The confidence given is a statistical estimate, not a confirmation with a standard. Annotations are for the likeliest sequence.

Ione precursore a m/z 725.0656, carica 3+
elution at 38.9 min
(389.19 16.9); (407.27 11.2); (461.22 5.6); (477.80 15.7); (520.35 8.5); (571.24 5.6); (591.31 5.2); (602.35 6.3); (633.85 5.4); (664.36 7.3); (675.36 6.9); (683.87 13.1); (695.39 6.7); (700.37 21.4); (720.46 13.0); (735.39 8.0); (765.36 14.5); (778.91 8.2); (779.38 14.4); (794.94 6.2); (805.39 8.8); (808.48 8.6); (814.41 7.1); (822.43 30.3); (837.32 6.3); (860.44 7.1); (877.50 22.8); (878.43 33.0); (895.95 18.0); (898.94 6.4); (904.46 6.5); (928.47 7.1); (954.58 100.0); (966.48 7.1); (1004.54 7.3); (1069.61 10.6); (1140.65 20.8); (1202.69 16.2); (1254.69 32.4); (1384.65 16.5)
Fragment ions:
y3	407.27
y4	520.35
y6	720.46
y8	954.58
y8(2+)	477.80
y9	1069.61
y10	1140.65
y11	1254.69
y13(2+)	735.39
y14(2+)	778.91
y15(2+)	822.43
y16(2+)	895.95
PHSLLF internal	695.39
Shortlist:
#1 LGVLFSSSQNADPHSLLFIK	very strong
Mods: none
Formula: C100H157N25O29
Calculated monoisotopic mass: 2172.1579 Da
Explained intensity: 49%
Bonds covered: 11 of 19
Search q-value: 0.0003
Neutral mass: 2172.175 Da

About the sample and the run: This one is from Arabidopsis thaliana. Experimental condition: material: rosette leaf, StrepTactin affinity eluate. The proteins underwent trypsin digestion. MS used: Q Exactive.